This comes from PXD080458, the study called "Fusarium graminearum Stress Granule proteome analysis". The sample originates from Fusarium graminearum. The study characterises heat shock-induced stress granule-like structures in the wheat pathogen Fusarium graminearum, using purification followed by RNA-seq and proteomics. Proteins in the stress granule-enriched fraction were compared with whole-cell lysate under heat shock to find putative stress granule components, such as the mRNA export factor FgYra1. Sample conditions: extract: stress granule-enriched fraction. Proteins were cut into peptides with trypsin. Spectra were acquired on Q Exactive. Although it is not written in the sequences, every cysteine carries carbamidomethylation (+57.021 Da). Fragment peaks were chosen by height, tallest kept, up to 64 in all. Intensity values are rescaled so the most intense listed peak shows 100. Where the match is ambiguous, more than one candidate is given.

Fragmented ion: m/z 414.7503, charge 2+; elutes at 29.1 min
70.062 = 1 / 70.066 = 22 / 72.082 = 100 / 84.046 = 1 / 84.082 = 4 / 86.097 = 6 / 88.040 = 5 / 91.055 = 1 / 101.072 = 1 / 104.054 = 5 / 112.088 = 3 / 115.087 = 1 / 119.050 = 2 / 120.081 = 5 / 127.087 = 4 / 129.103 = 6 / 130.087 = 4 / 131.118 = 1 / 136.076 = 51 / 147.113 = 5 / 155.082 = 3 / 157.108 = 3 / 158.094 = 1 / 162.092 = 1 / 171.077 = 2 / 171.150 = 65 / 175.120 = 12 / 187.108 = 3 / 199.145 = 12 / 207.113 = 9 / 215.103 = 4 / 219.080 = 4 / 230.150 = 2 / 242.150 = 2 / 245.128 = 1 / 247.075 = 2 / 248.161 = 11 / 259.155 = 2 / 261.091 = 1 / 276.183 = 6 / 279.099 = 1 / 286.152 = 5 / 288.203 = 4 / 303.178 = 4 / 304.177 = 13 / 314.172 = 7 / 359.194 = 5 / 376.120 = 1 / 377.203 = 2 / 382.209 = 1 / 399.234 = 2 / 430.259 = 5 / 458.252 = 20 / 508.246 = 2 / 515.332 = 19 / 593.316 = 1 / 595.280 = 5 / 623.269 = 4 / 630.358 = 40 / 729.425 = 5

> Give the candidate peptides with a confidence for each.
VVDVLQR (almost certain, 98%)

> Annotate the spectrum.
[(175.120, "y1 +R"), (303.178, "y2 +Q"), (515.332, "y4 +VL"), (630.358, "y5 +D"), (729.425, "y6 +V"), (199.145, "b2 +VV"), (314.172, "b3 +D"), (157.108, "y1-H2O"), (158.094, "y1-NH3"), (286.152, "y2-NH3"), (399.234, "y3-NH3"), (171.150, "a2"), (187.108, "int VD-CO"), (215.103, "int VD"), (242.150, "int LQ"), (72.082, "Imm-V"), (84.046, "Imm-Q-NH3"), (86.097, "Imm-L/I"), (88.040, "Imm-D"), (101.072, "Imm-Q"), (112.088, "Imm-R-NH3")]
Probably co-isolated: RFPGYDMETK (3+, m/z 415.20): y1 147.113, y2 248.161, b2 304.177, y3 377.203, b4 458.252, y4 508.246, y5 623.269